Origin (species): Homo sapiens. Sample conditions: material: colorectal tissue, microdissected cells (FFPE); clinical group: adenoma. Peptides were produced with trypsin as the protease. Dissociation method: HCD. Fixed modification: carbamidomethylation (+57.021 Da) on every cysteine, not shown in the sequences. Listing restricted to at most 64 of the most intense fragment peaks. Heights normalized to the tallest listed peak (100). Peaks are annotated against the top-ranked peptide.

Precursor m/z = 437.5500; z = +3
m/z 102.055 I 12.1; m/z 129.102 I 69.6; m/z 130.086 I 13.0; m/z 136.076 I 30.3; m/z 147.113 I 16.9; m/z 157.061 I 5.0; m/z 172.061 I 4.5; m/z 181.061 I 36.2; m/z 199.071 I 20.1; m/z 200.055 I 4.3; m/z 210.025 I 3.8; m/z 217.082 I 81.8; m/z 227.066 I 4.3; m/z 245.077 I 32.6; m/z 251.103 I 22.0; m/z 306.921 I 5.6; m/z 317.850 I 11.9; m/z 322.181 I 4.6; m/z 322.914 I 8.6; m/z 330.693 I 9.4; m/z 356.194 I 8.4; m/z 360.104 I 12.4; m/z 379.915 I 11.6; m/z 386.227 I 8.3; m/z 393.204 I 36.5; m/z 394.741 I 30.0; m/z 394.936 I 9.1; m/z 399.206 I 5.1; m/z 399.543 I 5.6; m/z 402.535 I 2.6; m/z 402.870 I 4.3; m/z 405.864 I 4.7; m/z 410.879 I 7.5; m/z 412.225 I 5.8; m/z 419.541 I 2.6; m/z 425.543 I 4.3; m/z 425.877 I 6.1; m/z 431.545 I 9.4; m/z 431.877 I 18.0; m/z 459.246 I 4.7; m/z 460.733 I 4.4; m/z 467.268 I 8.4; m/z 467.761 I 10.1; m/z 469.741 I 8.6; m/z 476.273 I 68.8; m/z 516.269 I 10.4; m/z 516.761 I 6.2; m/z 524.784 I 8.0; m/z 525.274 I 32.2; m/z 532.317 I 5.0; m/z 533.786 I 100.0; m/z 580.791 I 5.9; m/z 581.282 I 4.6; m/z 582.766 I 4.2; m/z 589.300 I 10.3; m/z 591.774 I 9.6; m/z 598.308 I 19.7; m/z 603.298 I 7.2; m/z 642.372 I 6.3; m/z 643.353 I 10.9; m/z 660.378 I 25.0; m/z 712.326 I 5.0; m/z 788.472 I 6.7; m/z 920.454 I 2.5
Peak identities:
147.113  y1 +K
532.317  y4 +RTQ
660.378  y5 +Q
330.693  y5^2
788.472  y6 +K
394.741  y6^2
476.273  y7^2 +Y
317.850  y7^3
533.786  y8^2 +D
356.194  y8^3
598.308  y9^2 +E
399.206  y9^3
245.077  b2 +DE
360.104  b3 +D
582.766  b9^2
129.102  y1-H2O
130.086  y1-NH3
642.372  y5-H2O
643.353  y5-NH3
322.181  y5-NH3^2
386.227  y6-NH3^2
467.268  y7-H2O^2
467.761  y7-NH3^2
524.784  y8-H2O^2
525.274  y8-NH3^2
589.300  y9-H2O^2
227.066  b2-H2O
217.082  a2
431.545  p-H2O^3
431.877  p-NH3^3
102.055  imm E
136.076  imm Y
399.543  y9^3+i
Peptide matches:
  DEDYKQRTQK, probability 0.99
Elemental formula: C54H87N17O21 | Precursor mass error: +1.5 ppm | Cleavages seen: 7 of 9 | Protein: Heterogeneous nuclear ribonucleoprotein U (HNRNPU, Q00839) | Neutral mass: 1309.628 Da